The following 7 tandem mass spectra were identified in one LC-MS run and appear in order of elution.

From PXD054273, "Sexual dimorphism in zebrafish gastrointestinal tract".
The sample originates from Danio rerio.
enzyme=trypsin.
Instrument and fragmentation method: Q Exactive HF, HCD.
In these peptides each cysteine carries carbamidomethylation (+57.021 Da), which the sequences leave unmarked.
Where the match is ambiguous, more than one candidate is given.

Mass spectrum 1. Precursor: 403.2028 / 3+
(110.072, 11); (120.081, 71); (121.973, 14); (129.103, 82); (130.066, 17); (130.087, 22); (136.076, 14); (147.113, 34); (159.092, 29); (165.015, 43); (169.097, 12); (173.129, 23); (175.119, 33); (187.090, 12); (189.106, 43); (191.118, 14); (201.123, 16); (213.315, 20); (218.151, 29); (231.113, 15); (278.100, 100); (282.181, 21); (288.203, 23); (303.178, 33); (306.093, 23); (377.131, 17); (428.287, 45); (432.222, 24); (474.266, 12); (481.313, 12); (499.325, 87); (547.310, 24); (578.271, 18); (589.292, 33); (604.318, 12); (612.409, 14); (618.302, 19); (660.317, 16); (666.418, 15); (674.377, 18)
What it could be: {"LHGPGQWEGAR": "fairly high, 90%"}
Chemical formula: C53H78N18O15; Observed mass: 1206.587 Da; Order not fixed by the main ion series: L1-Q6, G9-A10
Assigned peaks: 110.072 (immonium H); 159.092 (immonium W); 175.119 (y1); 303.178 (y3); 432.222 (y4); 618.302 (y5)

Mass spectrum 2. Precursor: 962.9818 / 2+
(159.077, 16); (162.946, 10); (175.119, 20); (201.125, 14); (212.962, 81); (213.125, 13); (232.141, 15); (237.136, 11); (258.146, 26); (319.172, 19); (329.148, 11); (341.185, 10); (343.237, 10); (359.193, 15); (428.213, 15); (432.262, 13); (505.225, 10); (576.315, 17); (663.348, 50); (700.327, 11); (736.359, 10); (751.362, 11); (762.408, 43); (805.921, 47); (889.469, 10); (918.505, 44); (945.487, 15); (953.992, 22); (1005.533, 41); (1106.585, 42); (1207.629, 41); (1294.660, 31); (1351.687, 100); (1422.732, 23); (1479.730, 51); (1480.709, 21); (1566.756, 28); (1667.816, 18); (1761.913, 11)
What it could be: {"SAVTSGAGSTTSGVVSGSLGSR": "high, 99%"}
Chemical formula: C76H133N25O33; Taxon: Danio rerio; Observed mass: 1923.949 Da; Order not fixed by the main ion series: S1-A2, G13-V14, G17-S18, G20-S21
Assigned peaks: 159.077 (b2); 175.119 (y1); 201.125 (internal VT); 258.146 (b3); 319.172 (y3); 341.185 (b4-H2O); 359.193 (b4); 428.213 (b5-H2O); 432.262 (y4); 576.315 (y6); 663.348 (y7); 700.327 (b9-H2O); 762.408 (y8); 918.505 (y10); 953.992 (p-H2O^2); 1005.533 (y11); 1106.585 (y12); 1207.629 (y13); 1294.660 (y14); 1351.687 (y15); 1422.732 (y16); 1479.730 (y17); 1566.756 (y18); 1667.816 (y19)

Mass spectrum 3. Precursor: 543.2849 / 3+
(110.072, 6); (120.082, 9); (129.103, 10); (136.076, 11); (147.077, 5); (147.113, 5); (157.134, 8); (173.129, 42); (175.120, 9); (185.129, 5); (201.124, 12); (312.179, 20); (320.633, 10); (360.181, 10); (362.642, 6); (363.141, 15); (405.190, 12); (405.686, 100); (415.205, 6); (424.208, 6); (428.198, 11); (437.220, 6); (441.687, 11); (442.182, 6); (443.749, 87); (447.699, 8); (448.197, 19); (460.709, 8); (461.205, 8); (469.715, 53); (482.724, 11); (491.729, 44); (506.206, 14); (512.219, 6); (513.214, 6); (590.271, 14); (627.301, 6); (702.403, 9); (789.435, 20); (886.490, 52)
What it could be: {"KKFPFNYIYDHR": "fairly high, 90%"}
Chemical formula: C79H110N20O18; Taxon: Danio rerio; Observed mass: 1626.833 Da; Order not fixed by the main ion series: F3-I8, Y9-D10
Assigned peaks: 110.072 (immonium H); 120.082 (immonium F); 129.103 (b2^2); 136.076 (immonium Y); 175.120 (y1); 312.179 (y2); 590.271 (y4)

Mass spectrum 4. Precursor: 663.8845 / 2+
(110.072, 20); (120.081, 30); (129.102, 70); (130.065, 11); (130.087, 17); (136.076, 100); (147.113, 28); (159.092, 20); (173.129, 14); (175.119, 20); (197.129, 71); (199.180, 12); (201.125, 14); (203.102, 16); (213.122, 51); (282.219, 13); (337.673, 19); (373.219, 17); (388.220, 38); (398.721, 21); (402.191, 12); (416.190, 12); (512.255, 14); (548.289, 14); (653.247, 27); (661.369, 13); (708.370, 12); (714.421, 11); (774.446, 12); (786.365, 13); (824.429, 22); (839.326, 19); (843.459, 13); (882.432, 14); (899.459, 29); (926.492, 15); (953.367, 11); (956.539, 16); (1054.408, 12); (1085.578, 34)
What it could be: {"LKELEDLLPTR": "fairly high, 85%"}
Chemical formula: C59H103N15O19; Taxon: Danio rerio; Observed mass: 1325.754 Da; Order not fixed by the main ion series: L1-K2, D6-L8, P9-T10
Assigned peaks: 175.119 (y1); 373.219 (y3); 714.421 (y6); 824.429 (b7-NH3); 843.459 (y7); 956.539 (y8); 1085.578 (y9)

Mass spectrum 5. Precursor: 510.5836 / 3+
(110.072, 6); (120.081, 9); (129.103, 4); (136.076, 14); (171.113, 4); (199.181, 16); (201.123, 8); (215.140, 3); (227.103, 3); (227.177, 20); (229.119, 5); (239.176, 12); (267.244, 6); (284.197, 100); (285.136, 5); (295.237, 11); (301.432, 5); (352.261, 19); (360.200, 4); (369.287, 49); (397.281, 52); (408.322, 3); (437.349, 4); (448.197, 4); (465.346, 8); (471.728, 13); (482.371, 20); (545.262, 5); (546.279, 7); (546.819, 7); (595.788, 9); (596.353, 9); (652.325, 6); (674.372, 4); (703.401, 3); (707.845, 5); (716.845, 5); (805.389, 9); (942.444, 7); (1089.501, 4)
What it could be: {"FHYILYM[Oxidation]WQGR": "fairly high, 90%"}
Chemical formula: C74H100N18O16S; Taxon: Danio rerio; Observed mass: 1528.729 Da; Order not fixed by the main ion series: F1-H2, Y6-M7, Q9-R11
Assigned peaks: 110.072 (immonium H); 120.081 (immonium F); 136.076 (immonium Y); 285.136 (b2); 360.200 (y3); 448.197 (b3); 546.279 (y4); 674.372 (b5)

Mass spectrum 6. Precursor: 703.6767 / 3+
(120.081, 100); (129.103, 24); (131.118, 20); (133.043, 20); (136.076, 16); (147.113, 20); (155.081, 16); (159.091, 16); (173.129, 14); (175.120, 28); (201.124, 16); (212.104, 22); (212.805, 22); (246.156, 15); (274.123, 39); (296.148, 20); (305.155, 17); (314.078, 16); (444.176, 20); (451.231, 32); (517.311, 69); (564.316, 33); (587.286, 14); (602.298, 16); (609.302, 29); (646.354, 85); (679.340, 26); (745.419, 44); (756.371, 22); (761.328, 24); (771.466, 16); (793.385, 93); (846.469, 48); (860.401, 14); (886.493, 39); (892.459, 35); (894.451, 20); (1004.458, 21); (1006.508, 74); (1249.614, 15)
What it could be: {"ICPFGEGVSGVCTVEGTLAR": "high, 99%"}
Chemical formula: C89H145N25O30S2; Taxon: Danio rerio; Observed mass: 2108.008 Da; Order not fixed by the main ion series: I1-C2, P3-G7, S9-G10, G16-L18
Assigned peaks: 120.081 (immonium F); 133.043 (immonium C(cam)); 173.129 (internal TV-CO); 175.120 (y1); 201.124 (internal TV); 246.156 (y2); 274.123 (b2); 517.311 (y5); 587.286 (internal PFGEGV); 646.354 (y6); 745.419 (y7); 761.328 (b7); 846.469 (y8); 860.401 (b8); 1004.458 (b10); 1006.508 (y9); 1249.614 (y12)

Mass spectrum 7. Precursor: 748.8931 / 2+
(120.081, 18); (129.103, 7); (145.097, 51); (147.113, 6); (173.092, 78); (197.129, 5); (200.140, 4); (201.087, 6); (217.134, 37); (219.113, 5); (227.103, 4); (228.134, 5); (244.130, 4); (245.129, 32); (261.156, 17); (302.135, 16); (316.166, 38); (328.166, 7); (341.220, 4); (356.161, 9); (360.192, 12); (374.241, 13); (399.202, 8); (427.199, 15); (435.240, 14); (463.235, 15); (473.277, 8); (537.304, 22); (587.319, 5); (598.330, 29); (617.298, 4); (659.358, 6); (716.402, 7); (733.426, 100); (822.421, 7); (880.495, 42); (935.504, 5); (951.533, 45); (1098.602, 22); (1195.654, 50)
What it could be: {"TAEPFAFPVYLNK": "high, 99%"}
Chemical formula: C73H105N15O19; Taxon: Danio rerio; Observed mass: 1495.772 Da; Order not fixed by the main ion series: T1-A2, P8-V9
Assigned peaks: 120.081 (immonium F); 129.103 (y1-H2O); 145.097 (a2); 147.113 (y1); 173.092 (b2); 197.129 (internal PV); 200.140 (internal LN-CO); 201.087 (internal AE); 217.134 (internal PF-CO); 219.113 (internal FA); 227.103 (internal EP); 228.134 (internal LN); 244.130 (y2-NH3); 245.129 (internal PF); 261.156 (y2); 302.135 (b3); 316.166 (internal PFA); 360.192 (internal PVY); 374.241 (y3); 463.235 (internal PFAF); 473.277 (internal PVYL); 537.304 (y4); 587.319 (internal PVYLN); 598.330 (y10^2); 617.298 (b6); 659.358 (internal PFAFPV); 716.402 (y6-NH3); 733.426 (y6); 880.495 (y7); 951.533 (y8); 1098.602 (y9); 1195.654 (y10)